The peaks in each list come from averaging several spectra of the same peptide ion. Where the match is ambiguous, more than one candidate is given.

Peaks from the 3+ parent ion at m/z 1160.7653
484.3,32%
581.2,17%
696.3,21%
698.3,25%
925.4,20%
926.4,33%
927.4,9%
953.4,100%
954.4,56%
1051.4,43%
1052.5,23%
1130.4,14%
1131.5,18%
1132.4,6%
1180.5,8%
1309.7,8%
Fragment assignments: 581.2 y5+, 696.3 y6+, 926.4 y8+, 1130.4 y10+, 927.4 y8+ isotope
Proposed peptides:
- S[Phospho]DRQPSEEPEEQVDLEGDDDGM[Oxidation]DDDDAGYR, probability 0.35
- SDRQPS[Phospho]EEPEEQVDLEGDDDGM[Oxidation]DDDDAGYR, probability 0.25

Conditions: The sample derives from Zea mays. Fragmentation type: HCD. Low-resolution MS/MS; allow 0.5 m/z on fragment masses.